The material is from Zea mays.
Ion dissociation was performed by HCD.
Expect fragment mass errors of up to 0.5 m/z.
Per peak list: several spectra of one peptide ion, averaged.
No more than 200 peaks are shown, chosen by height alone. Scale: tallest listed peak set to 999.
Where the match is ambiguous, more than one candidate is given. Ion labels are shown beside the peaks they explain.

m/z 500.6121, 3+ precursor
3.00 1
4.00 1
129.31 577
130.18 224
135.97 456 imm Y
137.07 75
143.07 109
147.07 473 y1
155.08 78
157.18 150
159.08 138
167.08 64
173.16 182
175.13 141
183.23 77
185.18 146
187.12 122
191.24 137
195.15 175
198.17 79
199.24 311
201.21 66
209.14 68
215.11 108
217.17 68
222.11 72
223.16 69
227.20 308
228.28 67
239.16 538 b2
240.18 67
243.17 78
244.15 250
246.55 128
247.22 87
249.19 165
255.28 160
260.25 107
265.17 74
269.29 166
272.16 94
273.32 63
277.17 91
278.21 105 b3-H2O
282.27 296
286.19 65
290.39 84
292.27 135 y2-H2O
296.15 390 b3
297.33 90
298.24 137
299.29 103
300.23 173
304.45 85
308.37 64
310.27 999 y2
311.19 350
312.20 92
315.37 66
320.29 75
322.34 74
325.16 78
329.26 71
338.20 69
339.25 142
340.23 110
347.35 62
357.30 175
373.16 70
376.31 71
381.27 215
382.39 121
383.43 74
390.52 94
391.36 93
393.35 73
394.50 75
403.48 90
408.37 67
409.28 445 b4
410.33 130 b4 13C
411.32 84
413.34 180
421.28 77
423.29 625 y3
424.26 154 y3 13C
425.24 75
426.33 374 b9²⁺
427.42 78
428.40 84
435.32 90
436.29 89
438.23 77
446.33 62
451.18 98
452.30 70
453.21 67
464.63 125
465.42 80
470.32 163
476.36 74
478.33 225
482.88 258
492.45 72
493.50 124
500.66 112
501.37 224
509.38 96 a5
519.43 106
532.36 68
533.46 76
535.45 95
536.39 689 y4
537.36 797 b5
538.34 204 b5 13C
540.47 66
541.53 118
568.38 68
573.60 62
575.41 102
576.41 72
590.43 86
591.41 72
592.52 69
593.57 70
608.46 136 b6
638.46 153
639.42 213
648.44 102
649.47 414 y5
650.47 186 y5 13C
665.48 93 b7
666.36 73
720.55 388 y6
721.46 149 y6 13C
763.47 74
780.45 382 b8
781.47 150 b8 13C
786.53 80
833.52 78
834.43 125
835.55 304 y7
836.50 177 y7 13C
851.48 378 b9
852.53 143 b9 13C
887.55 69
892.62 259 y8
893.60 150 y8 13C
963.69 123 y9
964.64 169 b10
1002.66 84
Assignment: THGLQAGDALIIYK (0.99)
PTMs: none | Theoretical neutral mass: 1498.8144 Da | Share of listed intensity explained: 43%